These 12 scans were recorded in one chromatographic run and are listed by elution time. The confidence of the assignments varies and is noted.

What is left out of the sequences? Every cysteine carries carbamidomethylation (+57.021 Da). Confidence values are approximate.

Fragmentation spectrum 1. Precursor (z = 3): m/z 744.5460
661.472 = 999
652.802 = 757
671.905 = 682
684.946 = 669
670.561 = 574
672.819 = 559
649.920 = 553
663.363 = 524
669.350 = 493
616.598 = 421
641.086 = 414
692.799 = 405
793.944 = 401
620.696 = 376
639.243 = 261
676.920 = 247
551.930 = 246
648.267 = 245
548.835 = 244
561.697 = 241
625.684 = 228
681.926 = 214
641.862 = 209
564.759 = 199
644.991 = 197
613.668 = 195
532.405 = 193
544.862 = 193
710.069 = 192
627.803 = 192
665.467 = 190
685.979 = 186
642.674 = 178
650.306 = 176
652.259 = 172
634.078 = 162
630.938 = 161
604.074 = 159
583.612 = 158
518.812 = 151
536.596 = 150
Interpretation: none found

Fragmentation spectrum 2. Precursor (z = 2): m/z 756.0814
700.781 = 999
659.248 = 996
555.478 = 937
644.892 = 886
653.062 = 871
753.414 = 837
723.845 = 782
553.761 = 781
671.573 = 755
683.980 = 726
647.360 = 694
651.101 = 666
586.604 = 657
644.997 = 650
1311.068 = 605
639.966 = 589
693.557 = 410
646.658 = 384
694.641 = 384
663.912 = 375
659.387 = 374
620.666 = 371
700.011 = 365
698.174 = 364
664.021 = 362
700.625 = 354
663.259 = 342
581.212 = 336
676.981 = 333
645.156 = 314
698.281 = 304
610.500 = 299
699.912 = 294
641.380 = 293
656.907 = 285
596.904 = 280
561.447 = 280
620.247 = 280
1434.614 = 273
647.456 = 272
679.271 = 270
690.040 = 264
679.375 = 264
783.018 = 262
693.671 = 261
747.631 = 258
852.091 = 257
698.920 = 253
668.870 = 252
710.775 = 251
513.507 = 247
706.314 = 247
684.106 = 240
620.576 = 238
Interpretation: not identified

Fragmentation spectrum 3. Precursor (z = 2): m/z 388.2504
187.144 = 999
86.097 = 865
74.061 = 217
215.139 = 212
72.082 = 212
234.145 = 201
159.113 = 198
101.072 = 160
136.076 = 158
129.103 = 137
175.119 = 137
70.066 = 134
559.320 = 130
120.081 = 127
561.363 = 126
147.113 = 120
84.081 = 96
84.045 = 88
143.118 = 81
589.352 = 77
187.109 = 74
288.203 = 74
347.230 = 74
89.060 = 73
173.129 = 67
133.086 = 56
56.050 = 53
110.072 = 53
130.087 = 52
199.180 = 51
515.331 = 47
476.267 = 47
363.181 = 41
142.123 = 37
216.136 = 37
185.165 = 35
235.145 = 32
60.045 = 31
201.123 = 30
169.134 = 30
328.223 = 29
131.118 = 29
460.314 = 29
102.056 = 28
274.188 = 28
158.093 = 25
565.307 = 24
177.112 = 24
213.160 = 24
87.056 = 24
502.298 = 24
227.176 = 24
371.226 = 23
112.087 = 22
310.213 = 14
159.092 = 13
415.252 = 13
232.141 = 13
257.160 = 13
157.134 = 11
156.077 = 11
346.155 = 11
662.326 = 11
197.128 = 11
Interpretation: TLTLISK (fairly high, 85%)
Fragment matches:
147.113,y1
234.145,y2
347.230,y3
460.314,y4
561.363,y5
215.139,b2
129.103,y1-H2O
130.087,y1-NH3
216.136,y2-H2O
197.128,b2-H2O
74.061,a1
187.144,a2
173.129,internal IS-CO
199.180,internal LI-CO
201.123,internal IS
227.176,internal LI
310.213,internal LTL-H2O
328.223,internal LTL
415.252,internal TLIS
60.045,immonium S
84.081,immonium K-NH3
86.097,immonium L/I
235.145,y2 iso1

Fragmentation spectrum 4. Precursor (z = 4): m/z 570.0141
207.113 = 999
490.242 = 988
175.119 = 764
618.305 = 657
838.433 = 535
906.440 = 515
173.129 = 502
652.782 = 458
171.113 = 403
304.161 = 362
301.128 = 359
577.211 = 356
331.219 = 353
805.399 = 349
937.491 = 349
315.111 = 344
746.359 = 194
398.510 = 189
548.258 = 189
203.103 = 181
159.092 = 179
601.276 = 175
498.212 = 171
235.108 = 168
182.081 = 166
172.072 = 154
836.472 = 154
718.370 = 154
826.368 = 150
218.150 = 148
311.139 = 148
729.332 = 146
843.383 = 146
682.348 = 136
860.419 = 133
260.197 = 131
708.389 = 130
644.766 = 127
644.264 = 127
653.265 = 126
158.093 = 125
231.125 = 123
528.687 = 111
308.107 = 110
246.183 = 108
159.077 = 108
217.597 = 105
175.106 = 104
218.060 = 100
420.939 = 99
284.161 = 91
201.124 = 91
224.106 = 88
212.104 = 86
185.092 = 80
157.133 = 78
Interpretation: no peptide assigned

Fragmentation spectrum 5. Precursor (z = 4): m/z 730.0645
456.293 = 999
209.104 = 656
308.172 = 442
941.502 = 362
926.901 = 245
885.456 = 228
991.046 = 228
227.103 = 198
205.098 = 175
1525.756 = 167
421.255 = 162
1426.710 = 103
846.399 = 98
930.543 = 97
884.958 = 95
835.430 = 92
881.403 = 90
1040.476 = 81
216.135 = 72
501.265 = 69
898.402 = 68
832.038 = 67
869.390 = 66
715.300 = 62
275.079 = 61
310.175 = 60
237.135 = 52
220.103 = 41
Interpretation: no confident match

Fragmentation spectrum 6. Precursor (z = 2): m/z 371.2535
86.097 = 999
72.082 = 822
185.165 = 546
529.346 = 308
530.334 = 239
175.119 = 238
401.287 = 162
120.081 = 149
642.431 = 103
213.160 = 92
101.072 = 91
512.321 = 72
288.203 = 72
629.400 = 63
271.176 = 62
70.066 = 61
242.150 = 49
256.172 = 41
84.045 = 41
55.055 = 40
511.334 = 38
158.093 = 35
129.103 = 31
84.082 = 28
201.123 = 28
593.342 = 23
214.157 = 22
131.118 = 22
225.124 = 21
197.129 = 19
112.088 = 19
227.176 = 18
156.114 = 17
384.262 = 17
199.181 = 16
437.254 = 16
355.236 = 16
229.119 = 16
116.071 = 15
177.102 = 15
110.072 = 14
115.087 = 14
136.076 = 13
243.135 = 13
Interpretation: VLAGLIR (medium, 80%)
Fragment matches:
175.119,y1
288.203,y2
401.287,y3
529.346,y5
642.431,y6
213.160,b2
158.093,y1-NH3
271.176,y2-NH3
384.262,y3-NH3
512.321,y5-NH3
185.165,a2
199.181,internal LI-CO
227.176,internal LI
242.150,internal LAG
355.236,internal LAGL
72.082,immonium V
86.097,immonium L/I
112.088,immonium R-NH3

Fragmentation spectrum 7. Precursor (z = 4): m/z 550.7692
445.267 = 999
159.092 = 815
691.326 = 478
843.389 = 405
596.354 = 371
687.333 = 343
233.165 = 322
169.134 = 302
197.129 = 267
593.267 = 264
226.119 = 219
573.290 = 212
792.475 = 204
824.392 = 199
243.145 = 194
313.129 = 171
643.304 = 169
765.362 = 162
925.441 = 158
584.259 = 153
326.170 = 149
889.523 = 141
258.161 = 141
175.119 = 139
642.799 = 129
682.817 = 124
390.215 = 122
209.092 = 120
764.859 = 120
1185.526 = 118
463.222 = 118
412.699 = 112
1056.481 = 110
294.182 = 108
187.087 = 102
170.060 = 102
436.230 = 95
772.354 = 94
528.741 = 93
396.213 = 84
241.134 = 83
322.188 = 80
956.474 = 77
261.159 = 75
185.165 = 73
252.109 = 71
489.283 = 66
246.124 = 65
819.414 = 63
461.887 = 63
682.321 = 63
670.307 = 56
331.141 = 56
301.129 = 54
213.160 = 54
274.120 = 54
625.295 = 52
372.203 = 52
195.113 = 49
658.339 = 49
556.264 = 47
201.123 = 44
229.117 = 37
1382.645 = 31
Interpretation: not identified

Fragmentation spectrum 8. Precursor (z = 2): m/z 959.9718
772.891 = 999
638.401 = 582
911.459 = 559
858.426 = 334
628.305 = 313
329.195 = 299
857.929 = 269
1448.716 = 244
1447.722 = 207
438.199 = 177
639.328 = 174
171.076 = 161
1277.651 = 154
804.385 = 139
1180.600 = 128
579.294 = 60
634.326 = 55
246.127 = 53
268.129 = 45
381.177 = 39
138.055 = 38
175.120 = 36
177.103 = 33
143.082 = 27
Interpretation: not identified

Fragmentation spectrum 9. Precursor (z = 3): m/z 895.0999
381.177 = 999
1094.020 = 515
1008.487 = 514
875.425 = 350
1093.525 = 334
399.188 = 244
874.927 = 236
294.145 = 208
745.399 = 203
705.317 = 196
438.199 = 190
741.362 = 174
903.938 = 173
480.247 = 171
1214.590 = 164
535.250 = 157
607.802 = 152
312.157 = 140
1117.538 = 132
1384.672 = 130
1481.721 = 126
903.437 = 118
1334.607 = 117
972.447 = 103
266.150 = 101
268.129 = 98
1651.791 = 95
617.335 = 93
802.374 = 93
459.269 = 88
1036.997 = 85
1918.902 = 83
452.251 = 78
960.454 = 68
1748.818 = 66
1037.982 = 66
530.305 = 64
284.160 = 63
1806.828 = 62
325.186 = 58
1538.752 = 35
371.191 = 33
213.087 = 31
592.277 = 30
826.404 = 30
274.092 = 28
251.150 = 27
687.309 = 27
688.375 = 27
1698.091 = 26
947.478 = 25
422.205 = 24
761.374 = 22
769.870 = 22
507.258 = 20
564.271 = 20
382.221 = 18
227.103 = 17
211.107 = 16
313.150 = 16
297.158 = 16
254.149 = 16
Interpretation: no peptide assigned

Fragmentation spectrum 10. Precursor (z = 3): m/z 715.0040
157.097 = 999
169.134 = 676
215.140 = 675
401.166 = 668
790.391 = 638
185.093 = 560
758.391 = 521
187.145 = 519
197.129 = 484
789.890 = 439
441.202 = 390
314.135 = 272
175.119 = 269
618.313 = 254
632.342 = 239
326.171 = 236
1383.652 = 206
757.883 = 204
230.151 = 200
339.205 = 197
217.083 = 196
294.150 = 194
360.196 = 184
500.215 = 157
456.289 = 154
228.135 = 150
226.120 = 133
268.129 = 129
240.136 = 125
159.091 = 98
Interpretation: no confident match

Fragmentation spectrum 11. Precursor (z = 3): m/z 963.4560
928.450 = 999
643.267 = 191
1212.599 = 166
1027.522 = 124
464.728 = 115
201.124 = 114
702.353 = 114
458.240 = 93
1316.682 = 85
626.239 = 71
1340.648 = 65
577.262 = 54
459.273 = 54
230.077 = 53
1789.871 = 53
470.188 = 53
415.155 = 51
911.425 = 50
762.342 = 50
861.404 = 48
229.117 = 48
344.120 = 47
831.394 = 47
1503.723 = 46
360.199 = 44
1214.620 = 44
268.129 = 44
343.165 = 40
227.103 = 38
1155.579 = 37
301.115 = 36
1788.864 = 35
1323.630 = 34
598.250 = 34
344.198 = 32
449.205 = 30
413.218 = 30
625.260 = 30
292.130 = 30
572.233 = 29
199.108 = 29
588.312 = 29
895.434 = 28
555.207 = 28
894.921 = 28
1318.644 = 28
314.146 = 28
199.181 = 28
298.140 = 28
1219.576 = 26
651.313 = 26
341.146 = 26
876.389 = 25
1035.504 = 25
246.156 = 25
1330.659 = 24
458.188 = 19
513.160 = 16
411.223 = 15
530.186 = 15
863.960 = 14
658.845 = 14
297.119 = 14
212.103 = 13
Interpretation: DINDNAPVFNPSTYQGQVPENEVNAR (high, 99%)
Fragment matches:
246.156,y2
360.199,y3
459.273,y4
588.312,y5
702.353,y6
831.394,y7
928.450,y8
464.728,y8 2+
1027.522,y9
1155.579,y10
1212.599,y11
1340.648,y12
1503.723,y13
1788.864,y16
894.921,y16 2+
229.117,b2
343.165,b3
458.188,b4
572.233,b5
643.267,b6
911.425,y8-NH3
1323.630,y12-NH3
555.207,b5-NH3
625.260,b6-H2O
626.239,b6-NH3
201.124,a2
199.108,internal PE-CO
212.103,internal NP
227.103,internal PE
230.077,internal ND
292.130,internal YQ
301.115,internal DNA
314.146,internal QGQ
341.146,internal PEN
344.120,internal NDN
344.198,internal PVF
415.155,internal NDNA
449.205,internal PSTY
458.240,internal PVFN
470.188,internal PENE
577.262,internal PSTYQ
1789.871,y16 iso1

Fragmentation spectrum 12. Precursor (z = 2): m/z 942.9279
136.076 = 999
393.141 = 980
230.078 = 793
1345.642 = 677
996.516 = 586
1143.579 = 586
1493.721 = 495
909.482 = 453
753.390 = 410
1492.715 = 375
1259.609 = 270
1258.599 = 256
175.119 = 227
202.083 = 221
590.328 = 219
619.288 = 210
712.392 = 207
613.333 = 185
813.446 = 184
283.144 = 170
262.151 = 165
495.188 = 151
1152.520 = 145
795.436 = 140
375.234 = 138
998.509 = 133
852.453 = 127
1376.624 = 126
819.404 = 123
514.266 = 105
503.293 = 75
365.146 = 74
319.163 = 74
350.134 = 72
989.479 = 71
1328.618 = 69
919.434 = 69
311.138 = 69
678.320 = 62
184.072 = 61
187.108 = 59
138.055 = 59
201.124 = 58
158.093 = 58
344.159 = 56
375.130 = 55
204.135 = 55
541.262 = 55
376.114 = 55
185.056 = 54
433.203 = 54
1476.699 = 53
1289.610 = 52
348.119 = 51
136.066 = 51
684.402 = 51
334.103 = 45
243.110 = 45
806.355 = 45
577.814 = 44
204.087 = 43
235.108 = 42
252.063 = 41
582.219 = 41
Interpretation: no confident match

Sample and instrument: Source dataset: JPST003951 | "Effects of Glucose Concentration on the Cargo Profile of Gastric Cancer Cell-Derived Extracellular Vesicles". The sample originates from Mus musculus. Experimental condition: strain: GAN-KP gastric cancer cells; material: extracellular vesicles from conditioned medium. Protein digestion was performed with trypsin. Instrument: Q Exactive.